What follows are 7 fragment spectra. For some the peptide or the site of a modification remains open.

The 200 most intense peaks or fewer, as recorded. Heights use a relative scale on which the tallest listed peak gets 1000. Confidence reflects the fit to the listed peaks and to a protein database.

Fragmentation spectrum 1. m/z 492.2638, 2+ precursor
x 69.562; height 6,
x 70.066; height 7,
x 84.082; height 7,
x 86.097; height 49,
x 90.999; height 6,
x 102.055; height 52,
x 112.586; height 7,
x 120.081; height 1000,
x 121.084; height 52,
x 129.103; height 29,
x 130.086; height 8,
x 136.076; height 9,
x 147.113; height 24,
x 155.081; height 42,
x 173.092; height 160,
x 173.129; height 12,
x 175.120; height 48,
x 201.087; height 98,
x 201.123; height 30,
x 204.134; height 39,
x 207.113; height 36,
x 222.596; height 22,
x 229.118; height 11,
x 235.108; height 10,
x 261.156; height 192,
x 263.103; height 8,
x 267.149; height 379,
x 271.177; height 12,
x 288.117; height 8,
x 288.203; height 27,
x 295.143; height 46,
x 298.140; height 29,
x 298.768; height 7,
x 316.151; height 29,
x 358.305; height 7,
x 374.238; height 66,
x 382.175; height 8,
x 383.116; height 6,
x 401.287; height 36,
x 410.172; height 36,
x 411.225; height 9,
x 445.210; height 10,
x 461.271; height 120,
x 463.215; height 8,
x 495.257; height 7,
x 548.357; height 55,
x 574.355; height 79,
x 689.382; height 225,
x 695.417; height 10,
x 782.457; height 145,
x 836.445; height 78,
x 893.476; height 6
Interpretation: FFDISIGGK (99%)
Fragment assignments:
120.081 Imm-F
267.149 a2
689.382 y7
261.156 y3
461.271 y5
574.355 y6
836.445 y8
374.238 y4
121.084 Imm-F iso1
86.097 Imm-L/I
295.143 b2
204.134 y2
410.172 b3
201.123 internal IS
298.140 internal DIS-H2O
129.103 y1-H2O
316.151 internal DIS
147.113 y1
173.129 internal IS-CO
229.118 internal DI
235.108 internal FD-CO
382.175 a3
263.103 internal FD
463.215 internal FDIS
130.086 y1-NH3
84.082 Imm-K-NH3

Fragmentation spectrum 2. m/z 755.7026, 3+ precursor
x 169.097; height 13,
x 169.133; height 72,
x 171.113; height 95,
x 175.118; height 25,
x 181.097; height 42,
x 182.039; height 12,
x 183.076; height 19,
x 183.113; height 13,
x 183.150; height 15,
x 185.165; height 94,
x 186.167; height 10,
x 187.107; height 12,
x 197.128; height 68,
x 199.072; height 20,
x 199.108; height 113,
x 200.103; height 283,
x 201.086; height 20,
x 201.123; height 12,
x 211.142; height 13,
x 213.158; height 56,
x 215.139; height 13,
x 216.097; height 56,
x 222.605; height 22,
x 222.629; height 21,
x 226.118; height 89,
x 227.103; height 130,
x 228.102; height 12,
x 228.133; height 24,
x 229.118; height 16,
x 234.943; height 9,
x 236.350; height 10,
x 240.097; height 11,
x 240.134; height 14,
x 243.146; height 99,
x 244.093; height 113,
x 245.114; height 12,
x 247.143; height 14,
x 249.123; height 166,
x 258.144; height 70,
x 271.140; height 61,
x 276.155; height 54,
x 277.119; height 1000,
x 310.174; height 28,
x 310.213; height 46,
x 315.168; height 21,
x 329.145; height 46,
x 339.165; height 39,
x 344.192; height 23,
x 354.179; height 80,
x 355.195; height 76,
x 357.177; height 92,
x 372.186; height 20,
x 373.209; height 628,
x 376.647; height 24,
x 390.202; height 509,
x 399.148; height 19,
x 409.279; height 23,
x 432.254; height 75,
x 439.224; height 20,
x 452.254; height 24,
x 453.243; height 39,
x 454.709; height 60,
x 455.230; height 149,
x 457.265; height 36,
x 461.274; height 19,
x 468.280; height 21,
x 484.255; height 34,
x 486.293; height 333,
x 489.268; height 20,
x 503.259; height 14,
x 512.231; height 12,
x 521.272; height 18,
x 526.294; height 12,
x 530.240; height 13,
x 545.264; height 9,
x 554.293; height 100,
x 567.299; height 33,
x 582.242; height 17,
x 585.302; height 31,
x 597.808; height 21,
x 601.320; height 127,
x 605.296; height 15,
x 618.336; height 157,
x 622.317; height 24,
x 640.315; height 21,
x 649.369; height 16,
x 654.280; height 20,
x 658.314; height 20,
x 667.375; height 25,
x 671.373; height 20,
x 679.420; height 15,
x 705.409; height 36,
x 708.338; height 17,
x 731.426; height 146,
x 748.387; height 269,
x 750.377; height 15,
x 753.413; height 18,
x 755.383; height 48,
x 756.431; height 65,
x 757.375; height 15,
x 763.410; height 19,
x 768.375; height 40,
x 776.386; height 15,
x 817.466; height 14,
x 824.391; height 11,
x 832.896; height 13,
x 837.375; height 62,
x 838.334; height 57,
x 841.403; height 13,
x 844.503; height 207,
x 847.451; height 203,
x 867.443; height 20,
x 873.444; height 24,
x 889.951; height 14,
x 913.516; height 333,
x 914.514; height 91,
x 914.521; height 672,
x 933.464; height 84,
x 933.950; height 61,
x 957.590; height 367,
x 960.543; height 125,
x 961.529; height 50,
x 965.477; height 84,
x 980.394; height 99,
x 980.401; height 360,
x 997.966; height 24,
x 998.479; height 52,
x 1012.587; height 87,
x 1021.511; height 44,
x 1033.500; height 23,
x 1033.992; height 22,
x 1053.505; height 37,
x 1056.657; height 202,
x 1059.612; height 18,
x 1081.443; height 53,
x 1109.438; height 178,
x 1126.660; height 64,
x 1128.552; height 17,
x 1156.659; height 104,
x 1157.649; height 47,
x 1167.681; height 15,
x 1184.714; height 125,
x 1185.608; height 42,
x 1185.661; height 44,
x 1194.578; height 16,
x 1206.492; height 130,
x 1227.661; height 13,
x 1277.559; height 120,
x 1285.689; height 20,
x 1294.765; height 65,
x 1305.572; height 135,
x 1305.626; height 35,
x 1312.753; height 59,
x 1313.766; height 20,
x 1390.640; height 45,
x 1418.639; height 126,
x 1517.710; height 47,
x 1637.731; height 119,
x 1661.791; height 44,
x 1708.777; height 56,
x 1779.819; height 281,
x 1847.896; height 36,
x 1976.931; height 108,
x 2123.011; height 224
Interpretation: AAGAESVQIDEPVLVFDLPEK plus a calcium ion in place of two protons (+37.947 Da), site not determined (90%)
Fragment assignments:
373.209 y3
980.401 b10
486.293 y4
200.103 b3
1779.819 b17
748.387 y6
2123.011 y19
847.451 y7
1109.438 b11
1305.572 b13
1206.492 b12
601.320 y5
1418.639 b14
960.543 y8
1277.559 a13
1976.931 y17-H2O
1156.659 y10
243.146 a4
933.464 y16++
355.195 y3-H2O
258.144 y2-H2O
271.140 b4
276.155 y2
1081.443 a11
1517.710 b15
329.145 internal AGAE
310.213 internal PVL
1661.791 y14-H2O
1053.505 y19-NH3++
1847.896 y16-H2O
997.966 y17++
1033.500 y18++
409.279 internal PVLV
468.280 y4-H2O
315.168 internal SVQ
1285.689 y11
671.373 internal PVLVFD
1059.612 y9
776.386 y13++
889.951 y15++
187.107 y3++

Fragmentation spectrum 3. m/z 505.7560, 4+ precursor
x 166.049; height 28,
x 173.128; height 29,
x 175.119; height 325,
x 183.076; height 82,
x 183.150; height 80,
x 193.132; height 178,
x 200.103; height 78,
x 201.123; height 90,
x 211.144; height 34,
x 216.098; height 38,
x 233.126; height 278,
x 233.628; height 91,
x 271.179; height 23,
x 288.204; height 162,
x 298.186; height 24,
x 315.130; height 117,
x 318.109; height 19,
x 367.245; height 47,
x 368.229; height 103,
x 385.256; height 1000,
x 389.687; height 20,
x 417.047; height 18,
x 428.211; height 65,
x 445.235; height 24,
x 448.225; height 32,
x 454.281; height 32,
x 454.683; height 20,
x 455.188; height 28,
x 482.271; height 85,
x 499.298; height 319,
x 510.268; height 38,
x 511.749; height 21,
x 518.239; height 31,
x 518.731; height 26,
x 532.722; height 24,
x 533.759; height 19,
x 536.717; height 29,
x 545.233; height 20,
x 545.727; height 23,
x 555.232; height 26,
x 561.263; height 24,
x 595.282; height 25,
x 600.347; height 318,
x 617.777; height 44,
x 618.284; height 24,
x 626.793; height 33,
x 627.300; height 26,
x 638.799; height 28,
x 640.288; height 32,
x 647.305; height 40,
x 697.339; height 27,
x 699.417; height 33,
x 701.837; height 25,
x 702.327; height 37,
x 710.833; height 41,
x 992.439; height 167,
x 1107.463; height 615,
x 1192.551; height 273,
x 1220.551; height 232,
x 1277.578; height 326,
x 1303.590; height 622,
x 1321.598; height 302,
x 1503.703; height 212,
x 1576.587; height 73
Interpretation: AQDIQLVADDLTVTNPIR with a calcium ion in place of two protons (+37.947 Da); the site is not settled (90%)
Fragment assignments:
385.256 y3
1303.590 b12-H2O
1107.463 b10
175.119 y1
499.298 y4
600.347 y5
1321.598 b12
1192.551 a11
1220.551 b11
1503.703 b14-H2O
193.132 y3++
288.204 y2
315.130 b3
368.229 y3-NH3
201.123 internal TV
482.271 y4-NH3
183.076 b2-NH3
183.150 internal PI-CO
200.103 b2
428.211 b4
367.245 y3-H2O
216.098 internal TN
211.144 internal PI
626.793 y11++
699.417 y6
173.128 internal TV-CO
271.179 y2-NH3
533.759 y9++

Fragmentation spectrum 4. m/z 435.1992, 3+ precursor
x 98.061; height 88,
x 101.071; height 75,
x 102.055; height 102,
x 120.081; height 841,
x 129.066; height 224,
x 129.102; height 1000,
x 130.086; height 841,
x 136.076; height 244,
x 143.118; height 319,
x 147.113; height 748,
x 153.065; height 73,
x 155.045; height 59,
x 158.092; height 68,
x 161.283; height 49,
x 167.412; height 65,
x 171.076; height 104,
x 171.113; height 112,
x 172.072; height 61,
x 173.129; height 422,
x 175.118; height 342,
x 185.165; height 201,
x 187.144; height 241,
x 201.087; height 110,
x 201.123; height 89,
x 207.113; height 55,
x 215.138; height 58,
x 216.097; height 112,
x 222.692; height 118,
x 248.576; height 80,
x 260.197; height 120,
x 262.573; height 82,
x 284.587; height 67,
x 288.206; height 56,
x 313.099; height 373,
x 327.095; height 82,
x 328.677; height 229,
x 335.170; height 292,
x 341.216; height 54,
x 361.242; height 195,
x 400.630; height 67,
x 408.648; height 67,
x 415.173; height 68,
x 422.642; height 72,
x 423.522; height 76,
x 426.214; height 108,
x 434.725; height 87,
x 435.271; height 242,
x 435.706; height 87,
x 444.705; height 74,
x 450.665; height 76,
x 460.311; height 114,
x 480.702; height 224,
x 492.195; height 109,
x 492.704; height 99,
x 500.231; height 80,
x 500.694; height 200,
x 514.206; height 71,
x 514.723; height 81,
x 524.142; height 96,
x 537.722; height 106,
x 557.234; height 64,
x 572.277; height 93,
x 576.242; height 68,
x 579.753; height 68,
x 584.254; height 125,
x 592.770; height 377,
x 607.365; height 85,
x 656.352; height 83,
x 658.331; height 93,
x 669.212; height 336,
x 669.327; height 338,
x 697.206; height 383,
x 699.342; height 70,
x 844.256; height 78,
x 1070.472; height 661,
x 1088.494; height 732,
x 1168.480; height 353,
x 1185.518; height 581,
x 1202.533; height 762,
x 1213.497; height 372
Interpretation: TNAENEFVTIK with a calcium ion in place of two protons (+37.947 Da) (unlocalised) (90%)
Fragment assignments:
129.102 y1-H2O
130.086 y1-NH3
120.081 Imm-F
1202.533 y10
147.113 y1
1088.494 y9
1070.472 y9-H2O
1185.518 y10-NH3
173.129 internal VT-CO
697.206 b6
592.770 y10-H2O++
669.212 a6
187.144 internal TI-CO
361.242 y3
260.197 y2
460.311 y4
216.097 b2
201.087 internal AE
102.055 Imm-E
201.123 internal VT
500.231 y8-H2O++
444.705 y7++
215.138 internal TI

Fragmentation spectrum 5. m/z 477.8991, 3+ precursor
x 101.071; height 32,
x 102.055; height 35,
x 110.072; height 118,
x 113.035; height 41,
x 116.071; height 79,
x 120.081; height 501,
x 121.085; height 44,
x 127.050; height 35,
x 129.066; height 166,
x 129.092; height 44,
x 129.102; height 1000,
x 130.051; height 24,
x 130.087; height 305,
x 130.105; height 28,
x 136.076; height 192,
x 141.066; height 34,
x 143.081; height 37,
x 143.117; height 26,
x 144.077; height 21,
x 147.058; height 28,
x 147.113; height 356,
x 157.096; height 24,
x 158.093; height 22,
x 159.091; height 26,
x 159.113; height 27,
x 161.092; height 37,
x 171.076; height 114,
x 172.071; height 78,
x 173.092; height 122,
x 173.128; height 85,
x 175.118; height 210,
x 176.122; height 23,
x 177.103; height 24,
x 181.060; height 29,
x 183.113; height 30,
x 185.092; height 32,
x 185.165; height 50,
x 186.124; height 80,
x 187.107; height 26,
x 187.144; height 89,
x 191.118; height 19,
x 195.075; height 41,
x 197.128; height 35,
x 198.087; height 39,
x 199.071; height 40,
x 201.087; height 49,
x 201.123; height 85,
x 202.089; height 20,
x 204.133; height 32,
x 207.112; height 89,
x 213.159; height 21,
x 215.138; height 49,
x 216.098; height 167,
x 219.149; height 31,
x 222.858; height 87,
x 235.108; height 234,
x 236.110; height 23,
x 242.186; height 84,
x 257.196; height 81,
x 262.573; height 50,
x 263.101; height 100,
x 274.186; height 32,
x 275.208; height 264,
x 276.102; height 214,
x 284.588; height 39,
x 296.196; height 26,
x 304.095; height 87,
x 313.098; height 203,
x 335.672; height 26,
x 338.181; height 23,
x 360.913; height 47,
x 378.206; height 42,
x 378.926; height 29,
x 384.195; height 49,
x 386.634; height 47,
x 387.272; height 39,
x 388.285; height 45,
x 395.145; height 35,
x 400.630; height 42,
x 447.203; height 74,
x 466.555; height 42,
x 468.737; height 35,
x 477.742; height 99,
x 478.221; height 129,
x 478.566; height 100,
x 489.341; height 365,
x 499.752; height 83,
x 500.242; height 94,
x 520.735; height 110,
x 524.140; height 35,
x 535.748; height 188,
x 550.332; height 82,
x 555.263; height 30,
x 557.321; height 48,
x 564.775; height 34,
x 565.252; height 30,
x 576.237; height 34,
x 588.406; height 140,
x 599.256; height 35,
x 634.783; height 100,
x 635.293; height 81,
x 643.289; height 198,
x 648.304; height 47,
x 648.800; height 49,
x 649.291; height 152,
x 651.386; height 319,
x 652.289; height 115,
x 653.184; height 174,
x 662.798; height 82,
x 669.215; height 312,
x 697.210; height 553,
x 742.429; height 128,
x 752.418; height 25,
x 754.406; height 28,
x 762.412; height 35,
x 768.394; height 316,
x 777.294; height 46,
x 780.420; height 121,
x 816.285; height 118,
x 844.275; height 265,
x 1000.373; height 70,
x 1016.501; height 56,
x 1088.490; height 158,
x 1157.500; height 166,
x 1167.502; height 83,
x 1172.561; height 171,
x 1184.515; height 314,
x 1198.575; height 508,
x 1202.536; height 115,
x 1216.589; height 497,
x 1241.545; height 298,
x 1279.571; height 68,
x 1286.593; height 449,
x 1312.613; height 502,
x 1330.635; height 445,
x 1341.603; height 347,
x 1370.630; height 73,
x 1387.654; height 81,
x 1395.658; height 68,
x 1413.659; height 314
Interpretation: TNAENEFVTIKK with a calcium ion in place of two protons (+37.947 Da) (unlocalised) (90%)
Fragment assignments:
129.102 y1-H2O
697.210 b6
1198.575 y10-H2O
1312.613 y11-H2O
120.081 Imm-F
1216.589 y10
1330.635 y11
489.341 y4
147.113 y1
669.215 a6
130.087 y1-NH3
844.275 b7
275.208 y2
643.289 b11++
216.098 b2
588.406 y5
816.285 a7
634.783 b11-NH3++
500.242 y8-NH3++
499.752 y8-H2O++
257.196 y2-H2O
1016.501 y8
388.285 y3
121.085 Imm-F iso1
199.071 b2-NH3
198.087 b2-H2O
102.055 Imm-E
130.105 y1-H2O iso1

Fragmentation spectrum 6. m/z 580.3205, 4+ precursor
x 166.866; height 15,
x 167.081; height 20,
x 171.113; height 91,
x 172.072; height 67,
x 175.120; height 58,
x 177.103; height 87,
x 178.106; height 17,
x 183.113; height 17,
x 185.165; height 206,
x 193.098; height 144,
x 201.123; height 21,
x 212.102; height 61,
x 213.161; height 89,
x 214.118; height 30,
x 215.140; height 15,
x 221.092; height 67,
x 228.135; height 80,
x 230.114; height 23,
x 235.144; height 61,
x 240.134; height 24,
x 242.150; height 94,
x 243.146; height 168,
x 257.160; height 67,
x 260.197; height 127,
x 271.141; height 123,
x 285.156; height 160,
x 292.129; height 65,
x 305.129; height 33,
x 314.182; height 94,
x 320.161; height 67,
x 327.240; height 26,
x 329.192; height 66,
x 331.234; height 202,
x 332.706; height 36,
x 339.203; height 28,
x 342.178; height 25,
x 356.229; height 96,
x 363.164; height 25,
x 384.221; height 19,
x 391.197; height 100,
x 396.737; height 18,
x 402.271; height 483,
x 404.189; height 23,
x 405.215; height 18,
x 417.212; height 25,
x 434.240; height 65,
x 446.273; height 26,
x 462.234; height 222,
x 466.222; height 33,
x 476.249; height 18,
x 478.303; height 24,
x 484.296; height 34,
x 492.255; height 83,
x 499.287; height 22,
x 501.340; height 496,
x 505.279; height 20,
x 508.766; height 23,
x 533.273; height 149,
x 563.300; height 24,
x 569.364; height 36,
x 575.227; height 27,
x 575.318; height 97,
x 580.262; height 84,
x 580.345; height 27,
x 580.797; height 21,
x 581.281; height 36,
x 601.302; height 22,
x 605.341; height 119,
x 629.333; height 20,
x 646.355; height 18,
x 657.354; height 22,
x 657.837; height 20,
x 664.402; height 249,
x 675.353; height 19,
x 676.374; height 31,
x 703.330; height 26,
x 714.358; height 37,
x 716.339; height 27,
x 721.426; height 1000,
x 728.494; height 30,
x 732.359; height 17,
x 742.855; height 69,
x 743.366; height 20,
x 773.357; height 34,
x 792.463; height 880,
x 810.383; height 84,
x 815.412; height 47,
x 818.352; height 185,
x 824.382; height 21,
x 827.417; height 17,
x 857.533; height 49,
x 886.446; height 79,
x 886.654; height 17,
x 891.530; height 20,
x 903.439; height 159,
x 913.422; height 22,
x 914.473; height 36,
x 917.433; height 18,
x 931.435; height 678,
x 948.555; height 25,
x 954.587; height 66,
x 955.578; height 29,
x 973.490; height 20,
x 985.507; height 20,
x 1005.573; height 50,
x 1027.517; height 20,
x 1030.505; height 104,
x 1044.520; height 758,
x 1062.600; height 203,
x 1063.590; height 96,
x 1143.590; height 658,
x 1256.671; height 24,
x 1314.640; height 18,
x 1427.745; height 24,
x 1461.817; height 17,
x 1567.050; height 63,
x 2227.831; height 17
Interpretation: ASASEEKDLIVIGGGVAGYVAAIK (99%)
Fragment assignments:
721.426 y7
792.463 y8
1044.520 b10
931.435 b9
1143.590 b11
501.340 y5
402.271 y4
664.402 y6
185.165 internal IV-CO
1062.600 y12
331.234 y3
818.352 b8
285.156 internal IGGG
903.439 a9
193.098 internal GY-CO
260.197 y2
271.141 internal GGGV
391.197 internal VAGY
242.150 internal VAA
171.113 internal IG
213.161 internal IV
228.135 internal IGG
320.161 internal GYV
172.072 internal GGG
221.092 internal GY
292.129 internal AGY
212.102 b3-H2O
1005.573 y11
332.706 y6++
466.222 b9++
214.118 internal GGV
575.227 b6
703.330 b7
446.273 y9++
948.555 y10
1427.745 b15
1256.671 b12
230.114 b3
657.354 b13++
913.422 b9-H2O
891.530 y9
985.507 b21-H2O++
396.737 y8++
405.215 internal YVAA

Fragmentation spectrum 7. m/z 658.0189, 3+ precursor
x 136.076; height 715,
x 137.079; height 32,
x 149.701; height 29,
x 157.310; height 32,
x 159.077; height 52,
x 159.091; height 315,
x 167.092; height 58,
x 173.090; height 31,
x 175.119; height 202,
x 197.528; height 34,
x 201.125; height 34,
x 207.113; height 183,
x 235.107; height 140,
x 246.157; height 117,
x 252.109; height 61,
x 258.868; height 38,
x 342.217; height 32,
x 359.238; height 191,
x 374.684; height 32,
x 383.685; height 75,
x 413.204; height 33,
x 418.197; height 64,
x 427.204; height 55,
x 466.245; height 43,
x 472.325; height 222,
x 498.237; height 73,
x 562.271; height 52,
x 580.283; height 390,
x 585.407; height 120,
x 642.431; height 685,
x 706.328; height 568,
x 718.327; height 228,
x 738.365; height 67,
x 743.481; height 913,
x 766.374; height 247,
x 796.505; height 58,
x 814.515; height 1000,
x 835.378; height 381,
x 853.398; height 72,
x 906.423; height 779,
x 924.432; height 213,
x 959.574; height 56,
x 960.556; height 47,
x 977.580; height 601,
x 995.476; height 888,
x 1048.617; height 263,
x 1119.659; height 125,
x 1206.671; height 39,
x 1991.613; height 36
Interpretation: (+57.02)-HGLTNWSAAYATGLLLAR (45%) / H(+57.02)GLTNWSAAYATGLLLAR (25%)
Same sequence; the site is what is uncertain.
Fragment assignments under the best match:
814.515 y8
743.481 y7
995.476 b9
906.423 b8-H2O
136.076 Imm-Y
642.431 y6
977.580 y9
580.283 b5
835.378 b7-H2O
159.091 Imm-W
1048.617 y10
766.374 b6
472.325 y4
924.432 b8
175.119 y1
359.238 y3
207.113 internal AY-CO
235.107 internal AY
1119.659 y11
585.407 y5
246.157 y2
383.685 b6++
498.237 b9++
853.398 b7
738.365 a6
418.197 b7-H2O++
252.109 b2
796.505 y8-H2O
167.092 a1
959.574 y9-H2O
427.204 b7++
562.271 b5-H2O
159.077 internal SA
960.556 y9-NH3
466.245 b4
1206.671 y12
137.079 Imm-Y iso1
374.684 b6-H2O++
342.217 y3-NH3
173.090 internal AT

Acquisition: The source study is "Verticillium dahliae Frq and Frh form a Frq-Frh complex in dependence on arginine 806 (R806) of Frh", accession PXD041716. Organism of origin: Verticillium dahliae JR2. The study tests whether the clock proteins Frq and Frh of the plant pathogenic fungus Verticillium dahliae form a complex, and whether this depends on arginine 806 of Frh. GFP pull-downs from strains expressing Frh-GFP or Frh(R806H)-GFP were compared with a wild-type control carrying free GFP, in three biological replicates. Digestion was done with trypsin. Run on Q Exactive HF. Fragments with a clear isotope pattern were recalculated as singly charged ions.